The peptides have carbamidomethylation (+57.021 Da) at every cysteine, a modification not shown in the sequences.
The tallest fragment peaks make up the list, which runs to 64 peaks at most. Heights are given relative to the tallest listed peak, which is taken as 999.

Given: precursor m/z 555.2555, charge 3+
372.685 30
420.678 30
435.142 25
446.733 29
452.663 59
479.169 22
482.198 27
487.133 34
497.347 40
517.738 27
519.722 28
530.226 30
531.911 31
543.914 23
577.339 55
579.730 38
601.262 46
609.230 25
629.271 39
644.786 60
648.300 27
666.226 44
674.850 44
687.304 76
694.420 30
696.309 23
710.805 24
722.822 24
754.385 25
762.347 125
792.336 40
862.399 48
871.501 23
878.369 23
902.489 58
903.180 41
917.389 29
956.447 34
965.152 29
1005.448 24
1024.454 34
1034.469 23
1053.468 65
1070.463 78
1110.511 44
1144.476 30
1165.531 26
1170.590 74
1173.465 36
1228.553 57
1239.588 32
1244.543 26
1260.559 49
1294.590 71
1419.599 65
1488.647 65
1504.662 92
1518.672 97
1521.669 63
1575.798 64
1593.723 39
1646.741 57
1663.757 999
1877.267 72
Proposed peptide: AANNGALPPDLSLMVK, carrying an iron(III) ion in place of three protons (+52.911 Da) at an undetermined site
How sure: very weak, 30%
Measured neutral mass: 1662.745 Da
Ion assignments: {"y5": 577.339, "y10": 1165.531, "y14": 1521.669, "y7-H2O++": 420.678, "y9-H2O": 1034.469, "y9-H2O++": 517.738, "y14-NH3": 1504.662, "b6-NH3": 482.198}

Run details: The material is from Periconia digitata. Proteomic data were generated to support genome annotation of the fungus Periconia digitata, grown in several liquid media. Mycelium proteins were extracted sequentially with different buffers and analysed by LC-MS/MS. Sample details: strain: Y3 (CNCM I-4278); material: mycelium. Peptides were generated by digestion with trypsin. Analysis was carried out on timsTOF Pro.